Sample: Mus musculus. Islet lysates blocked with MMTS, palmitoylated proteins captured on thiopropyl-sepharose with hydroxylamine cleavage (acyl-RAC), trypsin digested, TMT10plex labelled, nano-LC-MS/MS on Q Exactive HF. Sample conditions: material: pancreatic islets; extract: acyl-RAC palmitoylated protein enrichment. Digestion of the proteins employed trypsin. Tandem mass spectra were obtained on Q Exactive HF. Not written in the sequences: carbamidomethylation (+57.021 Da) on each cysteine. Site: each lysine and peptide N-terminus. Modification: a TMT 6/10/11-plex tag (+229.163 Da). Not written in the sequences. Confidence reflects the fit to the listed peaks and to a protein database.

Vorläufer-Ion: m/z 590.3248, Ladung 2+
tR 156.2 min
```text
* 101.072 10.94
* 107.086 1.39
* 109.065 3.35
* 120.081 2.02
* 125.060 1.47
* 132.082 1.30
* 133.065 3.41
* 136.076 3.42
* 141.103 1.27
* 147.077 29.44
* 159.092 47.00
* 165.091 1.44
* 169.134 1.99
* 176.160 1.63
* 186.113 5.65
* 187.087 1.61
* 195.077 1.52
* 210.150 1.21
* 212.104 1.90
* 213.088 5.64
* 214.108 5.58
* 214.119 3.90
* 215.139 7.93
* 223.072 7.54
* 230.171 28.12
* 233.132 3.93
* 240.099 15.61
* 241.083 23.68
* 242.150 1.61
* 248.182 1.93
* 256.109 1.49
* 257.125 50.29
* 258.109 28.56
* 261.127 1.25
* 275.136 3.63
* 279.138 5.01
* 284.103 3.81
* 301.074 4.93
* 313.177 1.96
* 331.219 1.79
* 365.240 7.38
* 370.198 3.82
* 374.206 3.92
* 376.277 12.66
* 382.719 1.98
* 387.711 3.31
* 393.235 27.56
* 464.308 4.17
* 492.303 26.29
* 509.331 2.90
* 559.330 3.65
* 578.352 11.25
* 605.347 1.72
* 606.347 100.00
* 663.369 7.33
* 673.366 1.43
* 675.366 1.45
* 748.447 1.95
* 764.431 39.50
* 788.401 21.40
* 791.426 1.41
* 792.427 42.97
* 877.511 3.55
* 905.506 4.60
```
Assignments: y1 (147.077), y2 (275.136), b1 (393.235), b2 (492.303), b3 (606.347), b4 (792.427), b5 (905.506), y2-H2O (257.125), y2-NH3 (258.109), a1 (365.240), a2 (464.308), a3 (578.352), a4 (764.431), a5 (877.511), internal-VN (214.119), internal-IQ (242.150), imm. Q (101.072), imm. Y (136.076), imm. W (159.092), tag ion (230.171)
Sequence: YVNWIQQ
ID confidence: 95%
PTMs: only the fixed ones
Elemental formula: C53[13C]4H83N12[15N]O14
Calculated monoisotopic mass: 1178.6287 Da
Intensity explained: 71%
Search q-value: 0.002
Measured neutral mass: 1178.635 Da
Termini: one end was not made by the enzyme
Stretches of unproven order: none